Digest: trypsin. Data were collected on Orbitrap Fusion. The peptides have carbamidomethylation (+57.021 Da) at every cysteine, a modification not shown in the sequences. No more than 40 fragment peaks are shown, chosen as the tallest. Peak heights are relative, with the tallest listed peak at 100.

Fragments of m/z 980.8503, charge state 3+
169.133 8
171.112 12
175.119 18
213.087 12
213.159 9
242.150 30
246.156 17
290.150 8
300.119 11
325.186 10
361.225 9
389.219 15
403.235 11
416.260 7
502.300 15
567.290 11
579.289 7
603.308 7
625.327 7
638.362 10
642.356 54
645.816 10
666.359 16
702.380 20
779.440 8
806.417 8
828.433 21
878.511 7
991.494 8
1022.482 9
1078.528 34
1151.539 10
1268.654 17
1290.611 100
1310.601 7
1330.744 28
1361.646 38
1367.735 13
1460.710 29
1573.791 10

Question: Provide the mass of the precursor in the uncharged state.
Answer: 2939.529 Da [(m/z − 1.00728) × 3].

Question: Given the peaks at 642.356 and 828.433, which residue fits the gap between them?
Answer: Spacing 186.077 -> tryptophan (W), residue mass 186.079.

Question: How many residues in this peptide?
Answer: 28 residues.

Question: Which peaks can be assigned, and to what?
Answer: 175.119 y1 +R, 416.260 y3 +IQ, 642.356 y5 +PE, 828.433 y6 +W, 991.494 y7 +Y, 1078.528 y8 +S, 1290.611 y10 +PD, 645.816 y10^2, 1361.646 y11 +A, 1460.710 y12 +V, 1573.791 y13 +I, 171.112 b2 +VA, 242.150 b3 +A, 389.219 b4 +F, 502.300 b5 +I, 702.380 b7 +AE, 1268.654 b14, 1367.735 b15 +V, 625.327 y5-NH3, 361.225 a4, 213.087 PD internal, 213.159 VI internal, 290.150 AAF internal, 300.119 PDS internal, 325.186 PVQ internal, 403.235 AAFI internal

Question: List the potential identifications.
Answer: VAAFIAEPVQGAGGVIVAPDSYWPEIQR (near certain, 99%)

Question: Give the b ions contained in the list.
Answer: b2, b3, b4, b5, b7, b14 and b15.

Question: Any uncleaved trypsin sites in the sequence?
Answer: There are none.

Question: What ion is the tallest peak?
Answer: The peak at m/z 1290.611 is assigned to y10, which represents the last 10 residues (PDSYWPEIQR), charge 1+.